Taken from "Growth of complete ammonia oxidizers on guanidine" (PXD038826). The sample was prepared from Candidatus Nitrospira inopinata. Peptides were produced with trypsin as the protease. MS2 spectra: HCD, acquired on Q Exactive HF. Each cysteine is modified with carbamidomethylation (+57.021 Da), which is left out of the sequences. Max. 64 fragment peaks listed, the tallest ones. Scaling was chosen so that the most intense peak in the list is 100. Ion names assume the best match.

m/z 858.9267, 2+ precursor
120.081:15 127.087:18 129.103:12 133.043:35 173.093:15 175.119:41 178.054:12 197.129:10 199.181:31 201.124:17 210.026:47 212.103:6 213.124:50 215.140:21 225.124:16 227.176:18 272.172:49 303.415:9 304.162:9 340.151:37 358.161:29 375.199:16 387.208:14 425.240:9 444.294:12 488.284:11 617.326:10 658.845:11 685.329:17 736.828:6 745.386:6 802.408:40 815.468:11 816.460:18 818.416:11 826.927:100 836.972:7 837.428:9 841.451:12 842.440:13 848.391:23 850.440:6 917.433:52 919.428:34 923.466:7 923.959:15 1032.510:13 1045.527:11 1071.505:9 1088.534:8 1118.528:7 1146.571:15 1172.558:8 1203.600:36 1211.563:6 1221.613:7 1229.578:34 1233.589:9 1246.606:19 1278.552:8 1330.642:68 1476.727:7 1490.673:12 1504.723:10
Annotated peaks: y1 +R 175.119, y2 +E 304.162, y3 +A 375.199, y4 +L 488.284, y5 +E 617.326, y6 +Q 745.386, y7 +G 802.408, y8 +D 917.433, y9 +K(carb) 1088.534, y11 +GT 1246.606, b3 +EID 358.161, b11 1229.578, y9-NH3 1071.505, y10-NH3 1172.558, b2-H2O 225.124, b3-H2O 340.151, b11-H2O 1211.563, a2 215.140
Candidate sequences:
* EIDIGTK(carb)DGQELAER, probability 0.90
Precursor mass error: +3.6 ppm; Share of listed intensity explained: 30%; Backbone bonds with an ion: 11 of 14; Organism: Candidatus Nitrospira